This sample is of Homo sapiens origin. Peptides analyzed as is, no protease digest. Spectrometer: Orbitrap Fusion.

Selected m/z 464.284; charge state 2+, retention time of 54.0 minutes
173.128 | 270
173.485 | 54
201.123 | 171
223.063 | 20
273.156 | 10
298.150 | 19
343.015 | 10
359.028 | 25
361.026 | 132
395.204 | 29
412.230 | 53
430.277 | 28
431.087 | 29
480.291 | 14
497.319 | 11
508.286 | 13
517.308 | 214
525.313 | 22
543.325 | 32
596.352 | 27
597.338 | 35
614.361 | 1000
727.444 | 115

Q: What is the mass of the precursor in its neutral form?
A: With 1.00728 as the proton mass, (m/z − 1.00728) × 2 = 926.553 Da.

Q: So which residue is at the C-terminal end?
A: Alanine [A].

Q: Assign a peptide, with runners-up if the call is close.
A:
* SLLPSARLA (high)

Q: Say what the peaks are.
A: 173.13 a2+, 201.12 b2+, 412.23 int(PSAR), 430.28 y4+, 517.31 y5+, 525.31 int(PSARL), 596.35 y6-H2O+, 597.34 y6-NH3+, 614.36 y6+, 727.44 y7+